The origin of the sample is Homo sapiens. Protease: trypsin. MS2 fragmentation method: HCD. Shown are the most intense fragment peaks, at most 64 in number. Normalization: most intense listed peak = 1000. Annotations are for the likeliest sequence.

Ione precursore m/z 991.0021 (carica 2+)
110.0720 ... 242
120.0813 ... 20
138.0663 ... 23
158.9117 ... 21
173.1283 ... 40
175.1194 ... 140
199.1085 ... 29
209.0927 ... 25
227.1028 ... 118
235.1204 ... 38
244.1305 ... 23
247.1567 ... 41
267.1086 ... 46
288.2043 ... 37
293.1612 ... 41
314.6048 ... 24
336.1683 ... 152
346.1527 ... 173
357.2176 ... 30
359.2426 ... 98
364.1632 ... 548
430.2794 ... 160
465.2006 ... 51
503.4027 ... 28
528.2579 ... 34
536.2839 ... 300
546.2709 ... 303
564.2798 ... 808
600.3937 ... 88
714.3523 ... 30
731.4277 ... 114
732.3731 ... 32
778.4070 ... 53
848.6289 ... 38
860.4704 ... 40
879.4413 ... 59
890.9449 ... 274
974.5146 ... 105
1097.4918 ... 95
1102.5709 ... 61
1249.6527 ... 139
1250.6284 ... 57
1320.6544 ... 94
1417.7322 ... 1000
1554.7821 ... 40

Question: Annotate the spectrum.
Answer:
- y1 +R, 175.1194
- y2 +L, 288.2043
- y3 +A, 359.2426
- y4 +A, 430.2794
- y7 +MGI, 731.4277
- y8 +E, 860.4704
- y9 +N, 974.5146
- y10 +Q, 1102.5709
- y11 +F, 1249.6527
- y13 +PA, 1417.7322
- y14 +H, 1554.7821
- y16++ +PE, 890.9449
- b5, 564.2798
- b7 +PA, 732.3731
- b8 +F, 879.4413
- b5-H2O, 546.2709
- b7-H2O, 714.3523
- a2, 173.1283
- a5, 536.2839
- int. PE-CO, 199.1085
- int. PE-H2O, 209.0927
- int. PE, 227.1028
- int. HP, 235.1204
- int. EH, 267.1086
- int. PEH-H2O, 346.1527
- int. PEH, 364.1632
- immonium H, 110.0720
- immonium F, 120.0813

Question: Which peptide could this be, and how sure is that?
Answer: SLPEHPAFQNEMGIAALR
ID confidence: 99%

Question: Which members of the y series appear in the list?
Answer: y1, y2, y3, y4, y7, y8, y9, y10, y11, y13, y14 and y16.

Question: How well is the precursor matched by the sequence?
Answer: Error +0.5 ppm vs. calculated m/z 991.0016.

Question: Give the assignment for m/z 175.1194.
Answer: m/z 175.1194 is assigned as y1, that is, the last residue (R), charge 1+.